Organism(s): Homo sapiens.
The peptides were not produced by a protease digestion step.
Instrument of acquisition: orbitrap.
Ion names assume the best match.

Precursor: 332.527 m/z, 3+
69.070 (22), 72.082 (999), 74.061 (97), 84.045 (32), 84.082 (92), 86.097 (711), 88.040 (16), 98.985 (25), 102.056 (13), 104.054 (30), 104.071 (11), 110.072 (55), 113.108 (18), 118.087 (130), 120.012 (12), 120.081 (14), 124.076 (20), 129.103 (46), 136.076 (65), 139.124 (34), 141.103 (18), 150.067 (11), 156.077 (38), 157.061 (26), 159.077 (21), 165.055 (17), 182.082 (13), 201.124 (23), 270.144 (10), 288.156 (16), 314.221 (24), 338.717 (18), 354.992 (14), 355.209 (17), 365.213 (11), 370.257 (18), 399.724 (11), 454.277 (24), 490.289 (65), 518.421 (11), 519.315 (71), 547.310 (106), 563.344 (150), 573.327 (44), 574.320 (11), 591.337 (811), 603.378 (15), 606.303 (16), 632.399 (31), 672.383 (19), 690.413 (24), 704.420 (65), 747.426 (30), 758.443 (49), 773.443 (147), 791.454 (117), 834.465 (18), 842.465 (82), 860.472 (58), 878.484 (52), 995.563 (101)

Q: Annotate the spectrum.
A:
m/z 118.087: y1
m/z 355.209: b3
m/z 454.277: b4
m/z 591.337: b5
m/z 704.420: b6
m/z 791.454: b7
m/z 878.484: b8
m/z 573.327: b5-H2O
m/z 773.443: b7-H2O
m/z 860.472: b8-H2O
m/z 74.061: a1
m/z 563.344: a5
m/z 995.563: parent
m/z 201.124: internal IS
m/z 270.144: internal ISS-H2O
m/z 288.156: internal ISS
m/z 490.289: internal PRVH
m/z 72.082: imm(V)
m/z 86.097: imm(L/I)
m/z 110.072: imm(H)

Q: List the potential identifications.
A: TPRVHISSV, 0.99

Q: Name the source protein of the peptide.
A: Neurofilament light polypeptide (NEFL, P07196), residues 21 to 29.

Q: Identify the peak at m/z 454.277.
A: The peak at m/z 454.277 is the ion b4, which here means the first 4 residues (TPRV), charge 1+.

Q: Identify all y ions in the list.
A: y1.

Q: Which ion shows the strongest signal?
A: m/z: 72.082 | Ion: imm(V) | Description: the immonium ion of valine